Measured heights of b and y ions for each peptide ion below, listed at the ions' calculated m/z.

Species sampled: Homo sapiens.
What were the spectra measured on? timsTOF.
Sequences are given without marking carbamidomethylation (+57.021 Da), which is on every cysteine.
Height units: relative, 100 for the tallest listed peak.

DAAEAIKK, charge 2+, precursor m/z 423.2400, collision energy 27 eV
* 275.208	19 [y2]
* 388.292	36 [y3]
* 458.188	32 [b5]
* 459.329	100 [y4]
* 571.272	26 [b6]
* 588.372	81 [y5]
* 659.409	39 [y6]
* 730.446	45 [y7]

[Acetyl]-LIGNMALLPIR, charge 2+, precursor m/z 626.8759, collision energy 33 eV
* 269.186	26 [b2]
* 288.203	23 [y2]
* 326.207	25 [b3]
* 385.256	91 [y3]
* 440.250	29 [b4]
* 498.340	33 [y4]
* 571.291	12 [b5]
* 611.424	38 [y5]
* 642.328	20 [b6]
* 682.461	100 [y6]
* 755.412	33 [b7]
* 813.502	18 [y7]
* 868.496	18 [b8]
* 927.544	43 [y8]
* 984.566	45 [y9]
* 1097.650	15 [y10]

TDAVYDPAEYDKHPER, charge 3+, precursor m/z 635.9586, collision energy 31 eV
* 217.082	33 [b2]
* 387.187	18 [b4]
* 391.201	57 [y6 2+]
* 401.214	29 [y3]
* 537.254	28 [y8 2+]
* 538.273	23 [y4]
* 572.773	37 [y9 2+]
* 621.299	100 [y10 2+]
* 665.278	21 [b6]
* 666.368	25 [y5]
* 678.813	48 [y11 2+]
* 760.344	35 [y12 2+]
* 809.878	41 [y13 2+]
* 845.397	26 [y14 2+]
* 944.458	18 [y7]
* 1073.501	8 [y8]
* 1356.618	12 [y11]